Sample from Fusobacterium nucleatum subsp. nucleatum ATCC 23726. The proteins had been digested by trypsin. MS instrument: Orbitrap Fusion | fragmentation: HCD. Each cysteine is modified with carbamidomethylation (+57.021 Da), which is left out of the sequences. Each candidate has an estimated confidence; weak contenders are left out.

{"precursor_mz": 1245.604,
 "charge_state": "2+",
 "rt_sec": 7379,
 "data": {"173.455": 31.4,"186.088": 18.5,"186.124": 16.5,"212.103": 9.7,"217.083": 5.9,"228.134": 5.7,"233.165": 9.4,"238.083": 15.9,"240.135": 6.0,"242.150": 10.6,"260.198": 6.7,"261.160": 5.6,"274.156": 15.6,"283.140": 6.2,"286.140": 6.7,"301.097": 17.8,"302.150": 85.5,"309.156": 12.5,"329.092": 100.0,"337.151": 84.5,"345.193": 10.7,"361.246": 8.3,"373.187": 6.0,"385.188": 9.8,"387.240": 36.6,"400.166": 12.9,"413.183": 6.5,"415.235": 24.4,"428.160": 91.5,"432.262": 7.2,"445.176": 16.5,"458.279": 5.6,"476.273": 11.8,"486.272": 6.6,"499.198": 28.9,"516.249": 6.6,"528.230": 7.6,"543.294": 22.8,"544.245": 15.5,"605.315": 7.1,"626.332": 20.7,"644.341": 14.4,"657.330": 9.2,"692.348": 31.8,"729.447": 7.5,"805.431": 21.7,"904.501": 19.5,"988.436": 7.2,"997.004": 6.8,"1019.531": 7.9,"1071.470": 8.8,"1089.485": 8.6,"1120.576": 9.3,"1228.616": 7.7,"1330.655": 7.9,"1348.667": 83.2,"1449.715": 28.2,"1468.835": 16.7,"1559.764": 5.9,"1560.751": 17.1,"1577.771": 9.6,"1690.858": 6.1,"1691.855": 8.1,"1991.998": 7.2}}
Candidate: AN(-17.03)CVAPGFIQTPMTDVLSEDTIK (0.70) or anything else (0.30)
Precursor neutral mass: 2489.193 Da
What each peak is:
b3 329.092
b4 428.160
int(PGF) 302.150
y12 1348.667
y6 692.348
b5 499.198
y13 1449.715
int(PGFI) 415.235
int(PGFIQ) 543.294
y7 805.431
y8 904.501
a3 301.097
y14-NH3 1560.751
int(PMTD) 445.176
int(PMTDV) 544.245
int(PGFIQT) 644.341
a4 400.166
y4 476.273
int(IQ) 242.150
y14 1577.771
int(FI-CO) 233.165
y10 1120.576
int(PMTDVL) 657.330
y3 361.246
y15 isotope 1691.855
y9 1019.531
y12-H2O 1330.655
y18 1991.998
y5 605.315
y2 260.198
y15 1690.858
int(APGF) 373.187
int(TD) 217.083
y14-H2O 1559.764
int(FI) 261.160